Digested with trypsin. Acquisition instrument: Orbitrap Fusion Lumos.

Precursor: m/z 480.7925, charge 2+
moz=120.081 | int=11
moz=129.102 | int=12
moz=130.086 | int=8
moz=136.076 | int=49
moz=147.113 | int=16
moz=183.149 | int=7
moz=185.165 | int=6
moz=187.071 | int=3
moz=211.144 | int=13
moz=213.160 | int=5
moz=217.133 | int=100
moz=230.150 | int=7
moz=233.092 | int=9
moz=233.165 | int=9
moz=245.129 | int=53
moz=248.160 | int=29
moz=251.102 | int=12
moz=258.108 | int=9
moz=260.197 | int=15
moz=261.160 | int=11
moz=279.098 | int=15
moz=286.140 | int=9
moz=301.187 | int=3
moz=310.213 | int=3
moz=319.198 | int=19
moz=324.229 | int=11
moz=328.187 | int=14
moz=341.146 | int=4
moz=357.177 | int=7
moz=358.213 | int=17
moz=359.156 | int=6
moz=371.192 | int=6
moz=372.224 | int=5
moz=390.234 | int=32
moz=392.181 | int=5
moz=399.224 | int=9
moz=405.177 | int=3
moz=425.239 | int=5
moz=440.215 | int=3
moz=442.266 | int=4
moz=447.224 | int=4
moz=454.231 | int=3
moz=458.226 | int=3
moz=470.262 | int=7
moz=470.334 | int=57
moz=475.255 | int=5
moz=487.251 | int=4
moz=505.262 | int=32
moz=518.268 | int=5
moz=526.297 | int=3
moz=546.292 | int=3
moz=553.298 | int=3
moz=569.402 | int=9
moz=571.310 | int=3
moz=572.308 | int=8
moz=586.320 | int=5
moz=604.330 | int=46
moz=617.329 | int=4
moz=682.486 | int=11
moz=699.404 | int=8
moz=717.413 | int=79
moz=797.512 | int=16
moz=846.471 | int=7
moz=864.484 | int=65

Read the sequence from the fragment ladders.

At charge 2+, a precursor m/z of 480.7925 gives a neutral mass of 959.570 Da.

In the y series, reading runs from the C-terminus and begins at water plus a proton (19.018):
y1 147.113: +128.095 = K
y2 260.197: +113.084 = L/I
y4 470.334: +210.137 = perhaps L/I + P (order unknown)
y5 569.402: +99.068 = V
y6 682.486: +113.084 = L/I
y7 797.512: +115.026 = D
Going from the last y ion to the whole peptide (MH+): 163.07 = Y

Beginning at a proton (1.007), read the b ions from the N-terminus:
b2 279.098: +278.091 = perhaps D + Y, or F + M, or M + M(+15.99) (order unknown)
b3 392.181: +113.083 = L/I

From these steps alone: YDLV[gap 210.137]LK. Read L as L or I.

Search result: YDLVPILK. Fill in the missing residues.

PI weighs 210.137, for the gap of 210.137.
Peptide mass: 959.569 Da (calculated).

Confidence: 0.99
Peak assignments:
| m/z | ion |
|---|---|
| 470.334 | y4 |
| 136.076 | imm. Y |
| 147.113 | y1 |
| 797.512 | y7 |
| 260.197 | y2 |
| 279.098 | b2 |
| 328.187 | internal-DLV |
| 129.102 | y1-18 |
| 251.102 | a2 |
| 682.486 | y6 |
| 324.229 | internal-PIL |
| 569.402 | y5 |
| 130.086 | y1-17 |
| 392.181 | b3 |
| 425.239 | internal-DLVP |
| 310.213 | internal-LVP |